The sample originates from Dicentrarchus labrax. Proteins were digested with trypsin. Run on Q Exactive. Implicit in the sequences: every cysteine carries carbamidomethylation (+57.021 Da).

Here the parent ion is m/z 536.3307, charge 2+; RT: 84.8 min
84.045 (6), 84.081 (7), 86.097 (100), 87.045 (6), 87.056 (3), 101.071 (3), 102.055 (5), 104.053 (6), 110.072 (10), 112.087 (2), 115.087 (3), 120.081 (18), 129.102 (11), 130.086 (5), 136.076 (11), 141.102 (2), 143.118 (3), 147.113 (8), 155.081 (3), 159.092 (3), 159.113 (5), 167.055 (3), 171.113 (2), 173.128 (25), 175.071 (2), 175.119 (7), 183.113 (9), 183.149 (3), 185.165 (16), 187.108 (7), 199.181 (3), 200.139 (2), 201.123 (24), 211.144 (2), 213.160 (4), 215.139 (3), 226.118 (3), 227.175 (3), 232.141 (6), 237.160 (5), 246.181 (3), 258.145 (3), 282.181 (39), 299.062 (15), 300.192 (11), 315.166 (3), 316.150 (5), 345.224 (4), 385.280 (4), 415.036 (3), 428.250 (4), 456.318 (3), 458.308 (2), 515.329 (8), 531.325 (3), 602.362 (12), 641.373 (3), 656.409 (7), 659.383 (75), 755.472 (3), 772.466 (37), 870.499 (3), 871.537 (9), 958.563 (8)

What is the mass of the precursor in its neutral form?
In daltons, 1070.647, from (m/z − 1.00728) × 2.

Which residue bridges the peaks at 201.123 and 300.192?
The distance between the peaks is 99.069, which fits the residue mass of valine (V), 99.068.

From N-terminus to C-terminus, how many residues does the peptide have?
Its length is 11 residues.

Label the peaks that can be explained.
175.119 y1 +R; 232.141 y2 +G; 345.224 y3 +I; 458.308 y4 +L; 515.329 y5 +G; 602.362 y6 +S; 659.383 y7 +G; 772.466 y8 +I; 871.537 y9 +V; 958.563 y10 +S; 201.123 b2 +IS; 300.192 b3 +V; 641.373 y7-18; 183.113 b2-18; 282.181 b3-18; 173.128 a2; 143.118 internal IG-28; 159.113 internal SV-28; 171.113 internal IG; 185.165 internal VI-28; 187.108 internal SV; 199.181 internal LI-28; 213.160 internal VI; 227.175 internal LI; 258.145 internal IGS; 315.166 internal IGSG; 86.097 imm L/I; 112.087 imm R-17

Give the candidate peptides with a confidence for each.
ISVIGSGLIGR, probability 0.99

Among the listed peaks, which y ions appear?
y1, y2, y3, y4, y5, y6, y7, y8, y9 and y10.

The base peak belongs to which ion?
The m/z 86.097 peak is imm L/I, meaning the immonium ion of leucine or isoleucine.

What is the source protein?
Crystallin, lambda 1 (cryl1, A0A8C4EZ84), residues 9 to 19.